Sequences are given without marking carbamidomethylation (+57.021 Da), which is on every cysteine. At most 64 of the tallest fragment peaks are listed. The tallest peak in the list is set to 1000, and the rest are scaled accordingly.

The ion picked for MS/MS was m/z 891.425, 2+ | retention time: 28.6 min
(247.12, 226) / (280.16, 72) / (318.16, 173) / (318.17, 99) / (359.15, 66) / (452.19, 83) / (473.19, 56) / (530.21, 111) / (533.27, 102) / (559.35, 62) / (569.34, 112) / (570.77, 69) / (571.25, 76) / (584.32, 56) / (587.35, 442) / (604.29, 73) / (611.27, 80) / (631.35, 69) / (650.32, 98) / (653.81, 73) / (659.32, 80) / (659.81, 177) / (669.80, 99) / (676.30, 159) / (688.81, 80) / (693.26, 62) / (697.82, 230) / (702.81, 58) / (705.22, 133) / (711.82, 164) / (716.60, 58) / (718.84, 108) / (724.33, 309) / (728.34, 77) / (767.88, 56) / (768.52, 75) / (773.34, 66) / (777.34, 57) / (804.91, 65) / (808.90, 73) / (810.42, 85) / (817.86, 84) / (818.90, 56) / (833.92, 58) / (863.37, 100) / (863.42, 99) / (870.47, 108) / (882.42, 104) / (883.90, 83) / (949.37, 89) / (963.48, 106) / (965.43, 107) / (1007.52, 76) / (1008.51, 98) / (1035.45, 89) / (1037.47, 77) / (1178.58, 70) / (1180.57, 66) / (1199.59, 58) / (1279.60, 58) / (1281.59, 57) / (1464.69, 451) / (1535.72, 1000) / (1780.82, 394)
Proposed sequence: KMTIICATSGDTGGAAVE - moderate
Measured neutral mass: 1780.835 Da
Assigned peaks:
(247.12, 226) = y_2 / (280.16, 72) = unknown / (318.16, 173) = y_3 / (318.17, 99) = unknown / (359.15, 66) = unknown / (452.19, 83) = unknown / (473.19, 56) = unknown / (530.21, 111) = unknown / (533.27, 102) = unknown / (559.35, 62) = unknown / (569.34, 112) = b_5-H2O / (570.77, 69) = unknown / (571.25, 76) = unknown / (584.32, 56) = unknown / (587.35, 442) = b_5 / (604.29, 73) = y_7 / (611.27, 80) = unknown / (631.35, 69) = unknown / (650.32, 98) = unknown / (653.81, 73) = unknown / (659.32, 80) = unknown / (659.81, 177) = b_13-H2O++ / (669.80, 99) = unknown / (676.30, 159) = unknown / (688.81, 80) = b_14-NH3++ / (693.26, 62) = unknown / (697.82, 230) = unknown / (702.81, 58) = unknown / (705.22, 133) = unknown / (711.82, 164) = unknown / (716.60, 58) = unknown / (718.84, 108) = unknown / (724.33, 309) = b_15-NH3++ / (728.34, 77) = unknown / (767.88, 56) = unknown / (768.52, 75) = unknown / (773.34, 66) = unknown / (777.34, 57) = unknown / (804.91, 65) = unknown / (808.90, 73) = b_17-H2O++ / (810.42, 85) = unknown / (817.86, 84) = unknown / (818.90, 56) = unknown / (833.92, 58) = unknown / (863.37, 100) = y_10 / (863.42, 99) = unknown / (870.47, 108) = unknown / (882.42, 104) = precursor-H2O++ / (883.90, 83) = unknown / (949.37, 89) = unknown / (963.48, 106) = unknown / (965.43, 107) = unknown / (1007.52, 76) = unknown / (1008.51, 98) = unknown / (1035.45, 89) = y_12 / (1037.47, 77) = unknown / (1178.58, 70) = b_11 / (1180.57, 66) = unknown / (1199.59, 58) = unknown / (1279.60, 58) = b_12 / (1281.59, 57) = unknown / (1464.69, 451) = b_15 / (1535.72, 1000) = b_16 / (1780.82, 394) = unknown

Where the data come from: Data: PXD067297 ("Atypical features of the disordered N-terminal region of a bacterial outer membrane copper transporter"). Sample origin: Caulobacter vibrioides NA1000. Conditions of this sample: strain: NA1000; medium: PYE. Cleavage enzyme: trypsin. The experiment used timsTOF Pro as its mass spectrometer.